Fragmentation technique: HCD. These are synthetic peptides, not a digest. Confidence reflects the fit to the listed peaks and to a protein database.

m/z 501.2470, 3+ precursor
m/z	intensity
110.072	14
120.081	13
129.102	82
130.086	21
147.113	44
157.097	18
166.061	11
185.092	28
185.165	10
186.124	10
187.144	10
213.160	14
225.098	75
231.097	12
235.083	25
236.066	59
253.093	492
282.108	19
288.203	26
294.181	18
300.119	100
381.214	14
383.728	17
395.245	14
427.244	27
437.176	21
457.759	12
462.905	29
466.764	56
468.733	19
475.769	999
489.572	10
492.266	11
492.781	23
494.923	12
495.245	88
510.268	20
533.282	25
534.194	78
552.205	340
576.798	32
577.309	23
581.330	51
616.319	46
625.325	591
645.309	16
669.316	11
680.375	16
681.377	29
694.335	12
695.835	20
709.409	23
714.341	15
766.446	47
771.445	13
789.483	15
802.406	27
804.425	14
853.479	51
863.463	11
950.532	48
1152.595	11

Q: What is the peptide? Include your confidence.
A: DHPSDPSGKSLSFK (prob. 99%)

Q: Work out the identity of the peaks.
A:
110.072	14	H immonium
120.081	13	F immonium
129.102	82	y(1)-H2O
130.086	21	y(1)-NH3
147.113	44	y(1)
157.097	18	internal PS-CO
166.061	11	unknown
185.092	28	internal PS
185.165	10	unknown
186.124	10	internal GK
187.144	10	unknown
213.160	14	unknown
225.098	75	a(2)
231.097	12	unknown
235.083	25	b(2)-H2O
236.066	59	unknown
253.093	492	b(2)
282.108	19	internal PSD-H2O
288.203	26	unknown
294.181	18	y(2)
300.119	100	internal PSD
381.214	14	y(3)
383.728	17	y(7)^2+
395.245	14	unknown
427.244	27	y(8)^2+
437.176	21	b(4)
457.759	12	unknown
462.905	29	y(13)^3+
466.764	56	y(9)-H2O^2+
468.733	19	unknown
475.769	999	y(9)^2+
489.572	10	unknown
492.266	11	unknown
492.781	23	unknown
494.923	12	unknown
495.245	88	precursor-H2O^3+
510.268	20	unknown
533.282	25	y(10)^2+
534.194	78	b(5)-H2O
552.205	340	b(5)
576.798	32	y(11)^2+
577.309	23	unknown
581.330	51	y(5)
616.319	46	y(12)-H2O^2+
625.325	591	y(12)^2+
645.309	16	unknown
669.316	11	b(13)-H2O^2+
680.375	16	unknown
681.377	29	unknown
694.335	12	unknown
695.835	20	unknown
709.409	23	unknown
714.341	15	unknown
766.446	47	y(7)
771.445	13	unknown
789.483	15	unknown
802.406	27	unknown
804.425	14	unknown
853.479	51	y(8)
863.463	11	unknown
950.532	48	y(9)
1152.595	11	y(11)